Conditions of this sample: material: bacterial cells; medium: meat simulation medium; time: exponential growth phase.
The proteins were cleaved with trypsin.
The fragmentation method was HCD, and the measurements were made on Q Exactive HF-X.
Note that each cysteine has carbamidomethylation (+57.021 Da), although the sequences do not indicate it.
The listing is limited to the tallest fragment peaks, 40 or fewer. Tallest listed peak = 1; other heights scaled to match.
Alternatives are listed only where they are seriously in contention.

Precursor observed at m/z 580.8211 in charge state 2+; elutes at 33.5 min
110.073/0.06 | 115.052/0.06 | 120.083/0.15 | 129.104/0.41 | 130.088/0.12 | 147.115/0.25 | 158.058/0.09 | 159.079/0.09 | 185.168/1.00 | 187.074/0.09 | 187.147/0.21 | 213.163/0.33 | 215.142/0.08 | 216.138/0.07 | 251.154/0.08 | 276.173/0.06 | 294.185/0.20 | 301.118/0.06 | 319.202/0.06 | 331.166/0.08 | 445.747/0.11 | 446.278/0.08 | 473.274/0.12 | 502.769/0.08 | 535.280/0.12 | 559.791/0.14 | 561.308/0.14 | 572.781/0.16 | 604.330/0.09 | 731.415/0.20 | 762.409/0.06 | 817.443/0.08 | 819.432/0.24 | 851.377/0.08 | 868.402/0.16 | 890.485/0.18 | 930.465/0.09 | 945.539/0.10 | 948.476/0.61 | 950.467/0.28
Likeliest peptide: VIEGNLSEATK
Estimated confidence: 99%
Competing matches: -
PTMs: none
Explained intensity: 53%
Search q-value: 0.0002
Stretches of unproven order: V1-I2, N5-L6, S7-E8, A9-T10
What each peak is:
110.073/0.06 none | 115.052/0.06 none | 120.083/0.15 none | 129.104/0.41 y1-H2O | 130.088/0.12 y1-NH3 | 147.115/0.25 y1 | 158.058/0.09 none | 159.079/0.09 int(EG-CO) | 185.168/1.00 a2 | 187.074/0.09 int(EG) | 187.147/0.21 none | 213.163/0.33 b2 | 215.142/0.08 none | 216.138/0.07 none | 251.154/0.08 none | 276.173/0.06 none | 294.185/0.20 none | 301.118/0.06 int(EGN) | 319.202/0.06 y3 | 331.166/0.08 none | 445.747/0.11 none | 446.278/0.08 none | 473.274/0.12 none | 502.769/0.08 none | 535.280/0.12 y5 | 559.791/0.14 none | 561.308/0.14 none | 572.781/0.16 none | 604.330/0.09 none | 731.415/0.20 none | 762.409/0.06 y7 | 817.443/0.08 none | 819.432/0.24 y8 | 851.377/0.08 none | 868.402/0.16 none | 890.485/0.18 none | 930.465/0.09 y9-H2O | 945.539/0.10 none | 948.476/0.61 y9 | 950.467/0.28 none